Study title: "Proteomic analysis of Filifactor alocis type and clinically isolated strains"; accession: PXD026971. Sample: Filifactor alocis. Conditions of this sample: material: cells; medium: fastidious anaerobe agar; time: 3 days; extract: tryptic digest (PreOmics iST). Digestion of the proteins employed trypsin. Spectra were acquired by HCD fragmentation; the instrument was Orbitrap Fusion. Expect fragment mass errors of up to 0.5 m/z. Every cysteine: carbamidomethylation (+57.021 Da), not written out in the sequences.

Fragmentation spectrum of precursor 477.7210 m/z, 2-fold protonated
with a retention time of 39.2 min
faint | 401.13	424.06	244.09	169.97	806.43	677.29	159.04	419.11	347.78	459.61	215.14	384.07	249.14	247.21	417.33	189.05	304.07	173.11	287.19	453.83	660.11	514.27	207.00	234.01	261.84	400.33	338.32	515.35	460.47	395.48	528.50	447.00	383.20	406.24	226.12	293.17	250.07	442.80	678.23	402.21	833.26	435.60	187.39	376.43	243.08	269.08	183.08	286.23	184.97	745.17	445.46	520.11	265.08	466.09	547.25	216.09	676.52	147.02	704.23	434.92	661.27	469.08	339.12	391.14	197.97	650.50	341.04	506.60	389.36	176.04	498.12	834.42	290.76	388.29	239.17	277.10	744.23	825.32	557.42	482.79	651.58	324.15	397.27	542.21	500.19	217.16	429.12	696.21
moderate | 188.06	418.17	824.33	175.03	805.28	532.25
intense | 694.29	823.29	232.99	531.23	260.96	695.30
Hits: {"MEYLNER": 0.99}
Formula: C40H63N11O14S | Theoretical neutral mass: 953.4277 Da | Mass error: -0.2 ppm | Intensity explained: 70% | Bonds covered: 6 of 6 | Protein match: AraC family transcriptional regulator (HMPREF0389_01540, D6GTV1) | Residues: 1-7 | Taxon: Filifactor alocis | Neutral mass: 953.427 Da
Fragment annotation:
- y1, 175.03
- a2, 232.99
- b2, 260.96
- y2, 304.07
- y3-NH3, 401.13
- y3-NH3 isotope, 402.21
- y3, 418.17
- y3 isotope, 419.11
- b3, 424.06
- y4-NH3, 514.27
- y4, 531.23
- y4 isotope, 532.25
- y5-NH3, 677.29
- y5-NH3 isotope, 678.23
- y5, 694.29
- y5 isotope, 695.30
- y6-H2O, 805.28
- y6-H2O isotope, 806.43
- y6, 823.29
- y6 isotope, 824.33